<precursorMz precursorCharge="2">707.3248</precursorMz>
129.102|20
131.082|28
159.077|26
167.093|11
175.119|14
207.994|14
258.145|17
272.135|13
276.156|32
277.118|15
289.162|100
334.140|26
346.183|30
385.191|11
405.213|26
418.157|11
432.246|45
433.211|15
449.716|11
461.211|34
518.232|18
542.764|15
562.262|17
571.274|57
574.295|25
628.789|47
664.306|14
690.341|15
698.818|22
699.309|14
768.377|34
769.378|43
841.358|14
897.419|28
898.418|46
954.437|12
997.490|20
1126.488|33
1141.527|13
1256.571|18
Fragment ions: 175.119 y1 +R | 289.162 y2 +N | 461.211 y4 +GD | 574.295 y5 +L | 768.377 y6 +H[Carbamidomethyl] | 897.419 y7 +E | 159.077 b2 +SA | 418.157 b5 +DGS | 272.135 y2-NH3 | 562.262 y10-NH3++ | 131.082 a2
Best candidate: SADGSVEH[Carbamidomethyl]LGDNR (70%)
Precursor neutral mass: 1412.635 Da

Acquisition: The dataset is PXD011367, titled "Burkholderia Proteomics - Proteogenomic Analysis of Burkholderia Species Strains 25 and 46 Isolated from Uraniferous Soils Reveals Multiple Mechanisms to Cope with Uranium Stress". This one is from Burkholderia sp. H5.7(2011). Experimental condition: strain: SRS-46; genome: SAMN08567954; material: cells; treatment: uranyl nitrate; dose: 1000 µM uranium; time: 1 day; medium: 4 M medium with 0.04% yeast extract. Proteolysis: trypsin. MS/MS acquired on Q Exactive.